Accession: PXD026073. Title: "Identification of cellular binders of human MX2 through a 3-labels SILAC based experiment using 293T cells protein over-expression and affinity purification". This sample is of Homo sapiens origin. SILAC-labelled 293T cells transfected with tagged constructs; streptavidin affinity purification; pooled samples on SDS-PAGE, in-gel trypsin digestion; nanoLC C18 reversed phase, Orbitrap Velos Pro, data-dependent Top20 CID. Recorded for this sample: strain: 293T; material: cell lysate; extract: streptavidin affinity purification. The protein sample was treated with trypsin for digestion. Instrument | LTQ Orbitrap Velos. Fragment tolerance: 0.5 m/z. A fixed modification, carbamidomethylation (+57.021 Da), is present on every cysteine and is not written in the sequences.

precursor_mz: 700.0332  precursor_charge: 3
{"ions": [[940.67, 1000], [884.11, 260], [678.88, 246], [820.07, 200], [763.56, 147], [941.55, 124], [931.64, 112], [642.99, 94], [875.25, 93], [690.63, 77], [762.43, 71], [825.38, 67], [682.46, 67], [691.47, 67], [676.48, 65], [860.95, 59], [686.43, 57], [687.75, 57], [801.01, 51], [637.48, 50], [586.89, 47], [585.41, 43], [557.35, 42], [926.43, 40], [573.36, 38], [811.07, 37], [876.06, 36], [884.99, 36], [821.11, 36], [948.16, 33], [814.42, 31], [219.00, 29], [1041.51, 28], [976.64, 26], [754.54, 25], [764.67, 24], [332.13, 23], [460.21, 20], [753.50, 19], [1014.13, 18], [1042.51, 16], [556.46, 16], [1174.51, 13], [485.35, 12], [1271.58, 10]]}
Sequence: AM[Oxidation]LQLLQDKDTYSW[Oxidation]LLK (0.70)
Precursor neutral mass: 2097.078 Da
Peak annotations: b2 = 219.00, b3 = 332.13, b4 = 460.21, y4-H2O = 557.35, b5 = 573.36, y9 2+ = 585.41, b10 2+ = 586.89, b11 2+ = 637.48, y10 2+ = 642.99, y16 3+ = 676.48, b6 = 686.43, b13 2+ = 762.43, y12 2+ = 763.56, y13-H2O 2+ = 811.07, b7 = 814.42, y13 2+ = 820.07, y6 = 825.38, y14-H2O 2+ = 875.25, y14 2+ = 884.11, y7 = 926.43, y15-H2O 2+ = 931.64, y15 2+ = 940.67, b16 2+ = 976.64, y8 = 1041.51, y8 iso1 = 1042.51